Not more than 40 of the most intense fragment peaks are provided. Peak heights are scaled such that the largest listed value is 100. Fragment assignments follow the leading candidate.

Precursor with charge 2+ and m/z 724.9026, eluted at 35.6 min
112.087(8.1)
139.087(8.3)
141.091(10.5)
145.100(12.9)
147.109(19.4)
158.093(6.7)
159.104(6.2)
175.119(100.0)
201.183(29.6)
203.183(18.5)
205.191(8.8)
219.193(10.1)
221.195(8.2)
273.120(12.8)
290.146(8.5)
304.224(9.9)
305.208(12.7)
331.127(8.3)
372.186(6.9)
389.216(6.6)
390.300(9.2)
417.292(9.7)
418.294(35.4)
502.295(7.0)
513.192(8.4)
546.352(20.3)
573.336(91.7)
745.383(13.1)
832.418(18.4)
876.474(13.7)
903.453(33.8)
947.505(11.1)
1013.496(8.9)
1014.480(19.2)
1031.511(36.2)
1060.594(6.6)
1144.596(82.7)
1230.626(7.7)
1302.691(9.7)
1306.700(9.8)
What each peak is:
* 175.12 = y1
* 290.15 = y2
* 389.22 = y3
* 502.30 = y4
* 573.34 = y5
* 745.38 = y7
* 832.42 = y8
* 903.45 = y9
* 1031.51 = y10
* 418.29 = b1
* 546.35 = b2
* 876.47 = b6
* 947.51 = b7
* 1060.59 = b8
* 158.09 = y1-NH3
* 273.12 = y2-NH3
* 372.19 = y3-NH3
* 1013.50 = y10-H2O
* 1014.48 = y10-NH3
* 390.30 = a1
* 331.13 = internal ASGD
* 112.09 = immonium R-NH3
Call: (itraq8)-LQASGDALVDR (99%)
Modifications: an iTRAQ 8-plex tag on the N-terminus
Formula: C54[13C]7H105N18[15N]O21
Monoisotopic mass: 1447.7938 Da
Mass error: -2.1 ppm
Explained intensity: 63%
Cleavages seen: 9 of 10
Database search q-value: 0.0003
Observed mass: 1447.791 Da
Residues whose order the peaks leave open: G5-D6

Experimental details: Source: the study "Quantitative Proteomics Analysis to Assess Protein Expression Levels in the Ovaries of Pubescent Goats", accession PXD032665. The sample analysed here came from Capra hircus. The sample: strain: Anhui white goat; material: ovary; itraq mix: prepubertal and pubertal ovaries. The protease here was trypsin. Data acquired on Q Exactive HF.